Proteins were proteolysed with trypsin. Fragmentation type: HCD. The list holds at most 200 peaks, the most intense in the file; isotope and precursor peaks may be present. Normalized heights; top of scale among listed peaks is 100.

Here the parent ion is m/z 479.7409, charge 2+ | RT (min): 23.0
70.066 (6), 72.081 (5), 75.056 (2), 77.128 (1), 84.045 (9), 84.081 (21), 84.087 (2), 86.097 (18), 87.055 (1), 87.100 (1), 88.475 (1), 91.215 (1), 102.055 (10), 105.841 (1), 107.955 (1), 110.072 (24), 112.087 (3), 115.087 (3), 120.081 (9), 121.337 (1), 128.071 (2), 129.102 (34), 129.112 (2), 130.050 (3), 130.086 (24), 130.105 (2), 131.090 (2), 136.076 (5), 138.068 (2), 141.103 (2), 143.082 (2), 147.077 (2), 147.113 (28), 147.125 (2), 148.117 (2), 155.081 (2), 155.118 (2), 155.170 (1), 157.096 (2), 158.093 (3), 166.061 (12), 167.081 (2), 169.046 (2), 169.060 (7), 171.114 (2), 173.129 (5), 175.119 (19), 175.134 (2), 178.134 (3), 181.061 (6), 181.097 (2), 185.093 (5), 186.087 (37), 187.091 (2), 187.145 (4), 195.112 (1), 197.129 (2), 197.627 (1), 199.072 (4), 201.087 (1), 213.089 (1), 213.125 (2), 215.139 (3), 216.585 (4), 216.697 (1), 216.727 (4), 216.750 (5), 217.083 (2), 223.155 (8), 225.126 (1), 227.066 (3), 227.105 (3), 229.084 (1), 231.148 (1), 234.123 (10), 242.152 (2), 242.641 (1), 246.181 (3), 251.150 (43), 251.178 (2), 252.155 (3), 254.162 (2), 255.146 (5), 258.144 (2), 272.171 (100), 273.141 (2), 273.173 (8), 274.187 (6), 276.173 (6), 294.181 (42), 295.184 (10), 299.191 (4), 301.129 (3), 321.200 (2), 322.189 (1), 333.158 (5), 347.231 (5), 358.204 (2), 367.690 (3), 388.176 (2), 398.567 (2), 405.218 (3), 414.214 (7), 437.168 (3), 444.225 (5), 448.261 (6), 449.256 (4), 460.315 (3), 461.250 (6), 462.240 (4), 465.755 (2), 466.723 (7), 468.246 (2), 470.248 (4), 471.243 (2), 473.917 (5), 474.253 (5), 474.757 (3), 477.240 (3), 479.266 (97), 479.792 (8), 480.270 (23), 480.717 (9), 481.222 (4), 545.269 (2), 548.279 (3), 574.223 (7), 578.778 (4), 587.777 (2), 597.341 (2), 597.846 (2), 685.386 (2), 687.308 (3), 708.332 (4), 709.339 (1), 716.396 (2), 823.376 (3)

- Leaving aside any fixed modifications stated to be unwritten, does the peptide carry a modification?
  No, none.

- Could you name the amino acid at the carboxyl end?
  R, arginine.

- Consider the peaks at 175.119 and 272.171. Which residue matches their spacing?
  The step is 97.052; proline (P) has residue mass 97.053 and matches it.

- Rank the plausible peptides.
  LHYGTDPR, 95%

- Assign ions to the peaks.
  y1 at 175.119, y2 at 272.171, y5 at 545.269, y5^2 at 273.141, y6 at 708.332, b2 at 251.150, b3 at 414.214, b6 at 687.308, y1-NH3 at 158.093, y2-H2O at 254.162, y2-NH3 at 255.146, a2 at 223.155, int(YGTD) at 437.168, Imm-P at 70.066, Imm-L/I at 86.097, Imm-H at 110.072, Imm-R-NH3 at 112.087, Imm-R at 129.112, Imm-Y at 136.076, Imm-L/I+i at 87.100, b2+i at 252.155, y2+i at 273.173, y6+i at 709.339

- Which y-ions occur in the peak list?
  y1, y2, y5 and y6.

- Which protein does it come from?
  FAD synthase (Flad1, Q8R123), residues 134 to 141.